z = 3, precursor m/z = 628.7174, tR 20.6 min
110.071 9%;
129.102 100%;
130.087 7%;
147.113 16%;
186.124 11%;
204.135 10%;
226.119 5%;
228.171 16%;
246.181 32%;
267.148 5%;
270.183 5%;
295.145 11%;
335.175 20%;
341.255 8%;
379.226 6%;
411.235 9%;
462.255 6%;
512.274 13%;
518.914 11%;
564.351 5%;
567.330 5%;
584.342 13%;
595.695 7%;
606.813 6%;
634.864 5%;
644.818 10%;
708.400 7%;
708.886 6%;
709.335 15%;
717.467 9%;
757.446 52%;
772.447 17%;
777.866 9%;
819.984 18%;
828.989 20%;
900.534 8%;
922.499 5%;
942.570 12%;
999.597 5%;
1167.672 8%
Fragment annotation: 129.102 -> y1-H2O; 130.087 -> y1-NH3; 147.113 -> y1; 186.124 -> int GK; 226.119 -> int PQ; 228.171 -> b2; 246.181 -> y2; 341.255 -> b3; 379.226 -> y7++; 411.235 -> int PQGK; 462.255 -> y4; 512.274 -> int PVVTD; 564.351 -> b10++; 584.342 -> y11++; 595.695 -> y16+++; 634.864 -> y12++; 708.400 -> y13++; 717.467 -> b6; 757.446 -> y7; 772.447 -> y14++; 819.984 -> b15++; 828.989 -> y15++; 942.570 -> b8; 999.597 -> b9; 1167.672 -> y11
What it could be: {"VKIKFTPQGKPVVTDVK": "very strong, 99%"}
Mods: none; Monoisotopic mass: 1883.1244 Da; Intensity explained: 75%; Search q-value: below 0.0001; Taxon: Akkermansia muciniphila; Precursor neutral mass: 1883.130 Da

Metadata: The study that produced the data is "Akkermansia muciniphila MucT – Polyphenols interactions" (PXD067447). Sample from Akkermansia muciniphila ATCC BAA-835. The digest was prepared with trypsin. Fragmentation by HCD; spectra measured on Orbitrap Exploris 480.